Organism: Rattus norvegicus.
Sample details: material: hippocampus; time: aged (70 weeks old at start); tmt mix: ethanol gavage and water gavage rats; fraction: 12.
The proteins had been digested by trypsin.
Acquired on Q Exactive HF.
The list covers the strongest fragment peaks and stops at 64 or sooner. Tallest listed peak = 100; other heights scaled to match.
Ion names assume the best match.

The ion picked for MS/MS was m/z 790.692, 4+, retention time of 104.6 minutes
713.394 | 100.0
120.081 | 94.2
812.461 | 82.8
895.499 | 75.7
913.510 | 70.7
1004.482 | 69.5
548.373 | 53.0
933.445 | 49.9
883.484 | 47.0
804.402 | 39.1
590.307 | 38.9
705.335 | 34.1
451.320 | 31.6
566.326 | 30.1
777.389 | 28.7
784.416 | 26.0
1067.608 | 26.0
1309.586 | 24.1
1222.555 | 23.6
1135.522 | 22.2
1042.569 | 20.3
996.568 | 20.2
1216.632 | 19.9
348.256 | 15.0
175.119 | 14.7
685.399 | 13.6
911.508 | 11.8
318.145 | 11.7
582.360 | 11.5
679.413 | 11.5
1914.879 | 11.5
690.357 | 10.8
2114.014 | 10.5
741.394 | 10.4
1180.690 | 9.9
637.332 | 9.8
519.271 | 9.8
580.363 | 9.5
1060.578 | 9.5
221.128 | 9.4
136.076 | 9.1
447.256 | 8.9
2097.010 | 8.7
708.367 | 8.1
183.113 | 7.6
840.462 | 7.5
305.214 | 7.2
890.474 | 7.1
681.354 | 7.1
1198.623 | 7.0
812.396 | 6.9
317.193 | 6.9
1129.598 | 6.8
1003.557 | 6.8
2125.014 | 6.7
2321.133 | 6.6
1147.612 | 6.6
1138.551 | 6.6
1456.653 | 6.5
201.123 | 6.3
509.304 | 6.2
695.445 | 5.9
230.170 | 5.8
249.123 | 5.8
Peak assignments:
y1: 451.320
y2: 548.373
y3: 679.413
b4: 784.416
b5: 883.484
b6: 996.568
b7: 1067.608
b8: 1180.690
immonium Y: 136.076
intact tag: 305.214
Peptide matches:
* (tmtpro)-TYSQVIALIQNSDTTLELSVMPK(tmtpro) (90%)
Modifications: a TMTpro tag on the N-terminus and a TMTpro tag on K23
Chemical formula: C128[13C]14H237N29[15N]4O44S
Theoretical neutral mass: 3158.7394 Da
Intensity explained: 17%
Precursor neutral mass: 3158.739 Da
Residues the ladder does not order: T1-Q4, I9-V20